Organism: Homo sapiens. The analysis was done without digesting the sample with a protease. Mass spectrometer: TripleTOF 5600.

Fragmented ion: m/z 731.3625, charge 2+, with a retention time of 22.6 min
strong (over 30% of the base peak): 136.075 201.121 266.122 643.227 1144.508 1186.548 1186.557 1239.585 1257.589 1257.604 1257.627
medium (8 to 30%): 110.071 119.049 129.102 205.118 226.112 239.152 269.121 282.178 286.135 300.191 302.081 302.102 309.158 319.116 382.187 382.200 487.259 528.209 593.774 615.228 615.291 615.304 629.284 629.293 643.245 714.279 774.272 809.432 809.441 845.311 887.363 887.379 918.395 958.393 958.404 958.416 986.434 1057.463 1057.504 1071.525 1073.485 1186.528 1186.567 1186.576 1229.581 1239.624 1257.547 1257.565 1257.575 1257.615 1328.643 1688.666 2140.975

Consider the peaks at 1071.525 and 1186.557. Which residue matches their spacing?
For a gap of 115.032, the match is aspartate (D), with residue mass 115.027.

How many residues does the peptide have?
Residue count: 13.

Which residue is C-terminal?
Serine, S.

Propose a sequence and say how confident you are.
1) ISVLMHQFDDAVS	99%

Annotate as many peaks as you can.
110.071: H immonium; 201.121: b2+; 205.118: y2+; 282.178: b3-H2O+; 300.191: b3+; 382.187: int. LMH; 593.774: b10++; 629.293: b11++; 809.432: b7+; 918.395: y8+; 1071.525: b9+; 1144.508: y10-H2O+; 1186.557: b10+; 1239.585: b11-H2O+; 1257.589: b11+

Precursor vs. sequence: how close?
theoretical_mz=731.3558; error=+9.2 ppm.

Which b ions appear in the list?
b2, b3, b7, b9, b10 and b11.